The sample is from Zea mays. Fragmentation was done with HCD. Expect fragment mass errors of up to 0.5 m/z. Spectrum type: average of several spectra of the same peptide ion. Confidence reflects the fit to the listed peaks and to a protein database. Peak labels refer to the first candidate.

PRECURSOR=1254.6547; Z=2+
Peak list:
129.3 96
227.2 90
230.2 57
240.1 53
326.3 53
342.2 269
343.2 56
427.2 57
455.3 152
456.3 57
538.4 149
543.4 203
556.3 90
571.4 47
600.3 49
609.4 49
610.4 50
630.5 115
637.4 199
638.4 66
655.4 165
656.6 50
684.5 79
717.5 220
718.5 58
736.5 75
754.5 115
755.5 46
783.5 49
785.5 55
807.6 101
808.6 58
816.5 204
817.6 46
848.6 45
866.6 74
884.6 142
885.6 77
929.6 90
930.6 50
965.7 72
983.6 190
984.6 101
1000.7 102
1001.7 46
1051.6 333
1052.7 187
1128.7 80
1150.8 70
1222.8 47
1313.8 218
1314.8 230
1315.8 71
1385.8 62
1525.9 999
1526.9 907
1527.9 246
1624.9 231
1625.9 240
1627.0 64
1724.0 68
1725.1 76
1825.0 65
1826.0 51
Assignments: y5 (609.4); y7 +PT (807.6); y9 +PF (1051.6); y10 +V (1150.8); y11 +Y (1313.8); y13 +PD (1525.9); y14 +V (1624.9); y15 +V (1724.0); y16 +T (1825.0); b2 +TK (230.2); b4 +PE (456.3); b5 +D (571.4); b6 +L (684.5); b7 +T (785.5); b8 +V (884.6); b9 +V (983.6); y13-H2O(2+) (754.5); b8-H2O (866.6); b9-H2O (965.7); a5 (543.4); y7+i (808.6); b8+i (885.6); b9+i (984.6); y13+i (1526.9); y14+i (1625.9); y15+i (1725.1); y16+i (1826.0)
Rank 1: TKPEDLTVVPDYVPFPTTVAYR [99%]
Formula: C117H178N26O35
Explained intensity: 56%
Cleavages seen: 12 of 21